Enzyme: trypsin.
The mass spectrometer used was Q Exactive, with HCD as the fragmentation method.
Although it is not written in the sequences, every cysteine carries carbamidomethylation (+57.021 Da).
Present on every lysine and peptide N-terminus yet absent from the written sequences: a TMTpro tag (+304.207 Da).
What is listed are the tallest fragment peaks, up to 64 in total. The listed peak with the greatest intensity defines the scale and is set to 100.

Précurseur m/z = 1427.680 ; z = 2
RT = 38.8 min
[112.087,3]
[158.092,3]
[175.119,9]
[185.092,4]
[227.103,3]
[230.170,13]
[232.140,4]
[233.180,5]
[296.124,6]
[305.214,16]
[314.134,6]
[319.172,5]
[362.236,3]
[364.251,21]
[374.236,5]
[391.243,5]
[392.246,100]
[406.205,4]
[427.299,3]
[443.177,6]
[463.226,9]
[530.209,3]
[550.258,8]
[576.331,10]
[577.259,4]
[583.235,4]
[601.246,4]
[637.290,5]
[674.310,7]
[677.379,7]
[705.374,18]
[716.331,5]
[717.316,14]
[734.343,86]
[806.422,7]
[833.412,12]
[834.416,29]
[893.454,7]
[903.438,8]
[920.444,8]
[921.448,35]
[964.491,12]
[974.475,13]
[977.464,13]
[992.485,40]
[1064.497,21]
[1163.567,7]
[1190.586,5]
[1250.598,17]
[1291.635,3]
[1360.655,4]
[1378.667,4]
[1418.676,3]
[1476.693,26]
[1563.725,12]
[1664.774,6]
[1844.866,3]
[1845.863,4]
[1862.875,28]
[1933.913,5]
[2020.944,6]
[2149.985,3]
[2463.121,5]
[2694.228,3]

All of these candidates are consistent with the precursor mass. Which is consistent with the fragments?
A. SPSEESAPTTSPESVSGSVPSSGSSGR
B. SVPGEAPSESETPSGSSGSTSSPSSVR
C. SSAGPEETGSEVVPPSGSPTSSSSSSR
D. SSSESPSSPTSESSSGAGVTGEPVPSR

A; SPSEESAPTTSPESVSGSVPSSGSSGR.

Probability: 0.99
Annotation: Imm-R-NH3 = 112.087; y1-NH3 = 158.092; y1 = 175.119; int PS = 185.092; int PE = 227.103; y2 = 232.140; int PSE-H2O = 296.124; tag ion = 305.214; int PSE = 314.134; y3 = 319.172; a1 = 364.251; b1 = 392.246; y4 = 406.205; int PSEE = 443.177; y5 = 463.226; int PSEES = 530.209; y6 = 550.258; b3 = 576.331; int PSEESA = 601.246; y7 = 637.290; a4 = 677.379; b4 = 705.374; y8-H2O = 716.331; y8-NH3 = 717.316; y8 = 734.343; a5 = 806.422; y9 = 833.412; b5 = 834.416; a6 = 893.454; b6-H2O = 903.438; y10 = 920.444; b6 = 921.448; a7 = 964.491; b7-H2O = 974.475; y11 = 977.464; b7 = 992.485; y12 = 1064.497; y13 = 1163.567; b9 = 1190.586; y14 = 1250.598; b10 = 1291.635; b11-H2O = 1360.655; b11 = 1378.667; prec-H2O²⁺ = 1418.676; y16 = 1476.693; y17 = 1563.725; y18 = 1664.774; y20-H2O = 1844.866; y20-NH3 = 1845.863; y20 = 1862.875; y21 = 1933.913; y22 = 2020.944; y23 = 2149.985; y26 = 2463.121